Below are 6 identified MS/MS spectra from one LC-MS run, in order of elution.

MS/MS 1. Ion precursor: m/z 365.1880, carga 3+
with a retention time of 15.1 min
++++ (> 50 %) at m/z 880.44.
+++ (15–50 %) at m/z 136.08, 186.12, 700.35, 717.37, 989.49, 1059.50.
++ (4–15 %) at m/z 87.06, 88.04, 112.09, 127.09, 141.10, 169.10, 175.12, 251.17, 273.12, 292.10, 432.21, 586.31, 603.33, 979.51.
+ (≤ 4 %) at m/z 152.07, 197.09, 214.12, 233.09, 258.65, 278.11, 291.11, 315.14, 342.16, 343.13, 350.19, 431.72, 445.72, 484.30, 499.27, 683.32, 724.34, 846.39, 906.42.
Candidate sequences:
#1 NVYNSGQRR - 99%
Precursor mass error: -0.3 ppm | Species: Homo sapiens | Measured neutral mass: 1092.542 Da
Fragment annotation: {"87.06": "a1", "112.09": "R-NH3 immonium", "136.08": "Y immonium", "175.12": "y1", "186.12": "a2", "197.09": "b2-NH3", "214.12": "b2", "258.65": "y4²⁺", "278.11": "internal YN", "350.19": "y6-H2O²⁺", "431.72": "y7-H2O²⁺", "432.21": "y7-NH3²⁺", "499.27": "y4-NH3", "586.31": "y5-NH3", "603.33": "y5", "700.35": "y6-NH3", "717.37": "y6", "880.44": "y7", "979.51": "y8"}

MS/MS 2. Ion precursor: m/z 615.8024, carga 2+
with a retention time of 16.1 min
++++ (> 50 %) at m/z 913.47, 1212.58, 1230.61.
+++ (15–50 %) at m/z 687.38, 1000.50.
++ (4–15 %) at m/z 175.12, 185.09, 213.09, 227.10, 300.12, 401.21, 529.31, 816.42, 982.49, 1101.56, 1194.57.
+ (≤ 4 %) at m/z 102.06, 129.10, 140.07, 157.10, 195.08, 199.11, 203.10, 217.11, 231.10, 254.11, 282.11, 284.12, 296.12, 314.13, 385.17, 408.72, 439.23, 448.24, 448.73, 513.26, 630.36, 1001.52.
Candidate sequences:
#1 ETSPEGTKPER - 99%
Precursor mass error: +1.2 ppm | Species: Homo sapiens | Measured neutral mass: 1229.590 Da
Fragment annotation: {"102.06": "a1", "157.10": "internal SP-CO", "175.12": "y1", "185.09": "internal SP", "199.11": "internal PE-CO", "203.10": "a2", "213.09": "b2-H2O", "227.10": "internal PE", "231.10": "b2", "284.12": "internal PEG", "296.12": "internal SPE-H2O", "300.12": "b3-H2O", "314.13": "internal SPE", "385.17": "internal PEGT", "401.21": "y3", "408.72": "y7²⁺", "448.24": "y8-H2O²⁺", "448.73": "y8-NH3²⁺", "529.31": "y4", "630.36": "y5", "687.38": "y6", "816.42": "y7", "913.47": "y8", "982.49": "y9-H2O", "1000.50": "y9", "1101.56": "y10"}

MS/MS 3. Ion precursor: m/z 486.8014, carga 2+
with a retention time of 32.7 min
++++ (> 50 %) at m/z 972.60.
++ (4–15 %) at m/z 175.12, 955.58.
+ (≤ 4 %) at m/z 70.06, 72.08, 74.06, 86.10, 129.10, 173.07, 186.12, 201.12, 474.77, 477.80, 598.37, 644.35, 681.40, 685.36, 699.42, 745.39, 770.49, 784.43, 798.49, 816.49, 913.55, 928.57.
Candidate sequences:
#1 RTGALVLSR - 85%
#2 RVKLDSVR - 5%
Precursor mass error: +0.7 ppm | Species: Homo sapiens | Measured neutral mass: 971.588 Da
Fragment annotation (best match): {"72.08": "V immonium", "74.06": "T immonium", "86.10": "L/I immonium", "175.12": "y1", "477.80": "precursor-H2O²⁺", "598.37": "b6", "770.49": "a8", "798.49": "b8", "816.49": "y8", "972.60": "precursor"}

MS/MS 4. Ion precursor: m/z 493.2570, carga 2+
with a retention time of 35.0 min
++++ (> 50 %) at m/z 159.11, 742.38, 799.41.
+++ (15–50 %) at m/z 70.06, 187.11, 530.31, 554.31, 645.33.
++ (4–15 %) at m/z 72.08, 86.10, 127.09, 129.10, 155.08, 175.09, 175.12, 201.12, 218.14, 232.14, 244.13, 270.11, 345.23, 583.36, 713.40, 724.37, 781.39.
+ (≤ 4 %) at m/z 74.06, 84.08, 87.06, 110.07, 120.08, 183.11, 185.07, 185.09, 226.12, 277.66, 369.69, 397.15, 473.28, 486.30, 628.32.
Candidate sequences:
#1 SVGPDGQLGR - 99%
Precursor mass error: +0.6 ppm | Species: Homo sapiens | Measured neutral mass: 984.499 Da
Fragment annotation: {"70.06": "P immonium", "72.08": "V immonium", "86.10": "L/I immonium", "127.09": "internal GP-CO", "155.08": "internal GP", "159.11": "a2", "175.12": "y1", "187.11": "b2", "226.12": "b3-H2O", "232.14": "y2", "244.13": "b3", "270.11": "internal GPD", "345.23": "y3", "473.28": "y4", "530.31": "y5", "645.33": "y6", "724.37": "y7-H2O", "742.38": "y7", "781.39": "y8-H2O", "799.41": "y8"}

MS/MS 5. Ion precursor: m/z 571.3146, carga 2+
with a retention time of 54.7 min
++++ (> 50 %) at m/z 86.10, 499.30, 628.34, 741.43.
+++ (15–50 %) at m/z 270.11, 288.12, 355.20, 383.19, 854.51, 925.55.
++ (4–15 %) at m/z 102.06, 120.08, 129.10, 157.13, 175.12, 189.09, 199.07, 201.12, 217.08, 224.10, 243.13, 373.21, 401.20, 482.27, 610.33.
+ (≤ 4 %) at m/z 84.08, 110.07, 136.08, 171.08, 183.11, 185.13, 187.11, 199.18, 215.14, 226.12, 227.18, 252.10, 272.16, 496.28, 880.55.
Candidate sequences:
#1 ESALLEPQVR - 99%
Precursor mass error: +0.7 ppm | Species: Homo sapiens | Measured neutral mass: 1140.615 Da
Fragment annotation: {"86.10": "L/I immonium", "102.06": "a1", "157.13": "internal AL-CO", "175.12": "y1", "185.13": "internal AL", "189.09": "a2", "199.07": "b2-H2O", "199.18": "internal LL-CO", "215.14": "internal LE-CO", "217.08": "b2", "226.12": "internal PQ", "227.18": "internal LL", "243.13": "internal LE", "270.11": "b3-H2O", "272.16": "internal SAL", "288.12": "b3", "373.21": "a4", "383.19": "b4-H2O", "401.20": "b4", "482.27": "y4-NH3", "496.28": "b5-H2O", "499.30": "y4", "610.33": "y5-H2O", "628.34": "y5", "741.43": "y6", "854.51": "y7", "925.55": "y8"}

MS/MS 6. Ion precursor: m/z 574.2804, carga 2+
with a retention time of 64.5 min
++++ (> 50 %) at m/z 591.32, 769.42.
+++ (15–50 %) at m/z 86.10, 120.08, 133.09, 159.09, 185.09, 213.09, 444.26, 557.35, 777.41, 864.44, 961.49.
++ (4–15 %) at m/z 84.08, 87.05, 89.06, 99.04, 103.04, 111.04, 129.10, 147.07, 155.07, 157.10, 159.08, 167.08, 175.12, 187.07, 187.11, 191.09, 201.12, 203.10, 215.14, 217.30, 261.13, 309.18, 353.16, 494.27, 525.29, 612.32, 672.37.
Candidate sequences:
#1 DAPSWPGVYR - 99%
Precursor mass error: +0.4 ppm | Species: Homo sapiens | Measured neutral mass: 1146.546 Da
Fragment annotation: {"159.08": "a2", "159.09": "W immonium", "175.12": "y1", "187.07": "b2", "494.27": "y4", "591.32": "y5", "777.41": "y6", "864.44": "y7", "961.49": "y8"}

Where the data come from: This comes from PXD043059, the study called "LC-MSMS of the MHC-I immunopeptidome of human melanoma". Sample from Homo sapiens. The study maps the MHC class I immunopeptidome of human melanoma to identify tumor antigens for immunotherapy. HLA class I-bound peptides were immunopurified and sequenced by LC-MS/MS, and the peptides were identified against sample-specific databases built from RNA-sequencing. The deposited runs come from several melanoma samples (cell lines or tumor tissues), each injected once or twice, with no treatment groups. Conditions of this sample: extract: MHC class I immunoprecipitated peptides. These peptides were analyzed without prior protease digestion. Source instrument: orbitrap.